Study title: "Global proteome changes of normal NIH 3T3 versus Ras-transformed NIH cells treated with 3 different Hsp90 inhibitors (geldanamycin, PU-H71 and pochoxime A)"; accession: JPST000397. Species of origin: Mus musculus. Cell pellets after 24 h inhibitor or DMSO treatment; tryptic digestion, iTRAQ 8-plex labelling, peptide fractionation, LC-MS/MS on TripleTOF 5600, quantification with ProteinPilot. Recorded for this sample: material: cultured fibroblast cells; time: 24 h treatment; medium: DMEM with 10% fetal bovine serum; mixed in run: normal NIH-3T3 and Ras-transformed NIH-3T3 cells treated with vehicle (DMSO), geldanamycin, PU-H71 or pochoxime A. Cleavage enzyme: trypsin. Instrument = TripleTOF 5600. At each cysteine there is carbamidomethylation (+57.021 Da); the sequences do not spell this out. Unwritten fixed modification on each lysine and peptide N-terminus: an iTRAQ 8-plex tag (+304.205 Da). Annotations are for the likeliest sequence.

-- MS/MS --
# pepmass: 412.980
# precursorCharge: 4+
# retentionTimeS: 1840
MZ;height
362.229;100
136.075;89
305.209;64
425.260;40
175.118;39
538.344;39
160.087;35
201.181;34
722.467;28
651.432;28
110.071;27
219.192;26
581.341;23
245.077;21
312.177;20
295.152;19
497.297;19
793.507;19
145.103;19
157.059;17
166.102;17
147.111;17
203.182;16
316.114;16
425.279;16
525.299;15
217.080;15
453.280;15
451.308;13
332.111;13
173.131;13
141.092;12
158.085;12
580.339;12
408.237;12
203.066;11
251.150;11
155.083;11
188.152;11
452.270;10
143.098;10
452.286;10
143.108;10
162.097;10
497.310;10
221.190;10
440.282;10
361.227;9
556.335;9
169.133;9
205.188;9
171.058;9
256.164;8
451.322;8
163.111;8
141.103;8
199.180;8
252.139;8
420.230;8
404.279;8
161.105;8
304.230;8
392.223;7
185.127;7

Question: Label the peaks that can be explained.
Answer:
110.071	imm(H)
136.075	imm(Y)
175.118	y1
185.127	int. AL
203.066	int. SD
217.080	int. DE-28
245.077	int. DE
251.150	int. LH
256.164	int. AAL
295.152	y2-17
312.177	y2
316.114	int. DEA
332.111	int. SDE
362.229	b1
408.237	y3-17
425.260	y3
497.297	a2
525.299	b2
538.344	y4
651.432	y5
722.467	y6
793.507	y7

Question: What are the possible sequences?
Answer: GYSDEAALILHR, probability 90%

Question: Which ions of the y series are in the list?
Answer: y1, y2, y3, y4, y5, y6 and y7.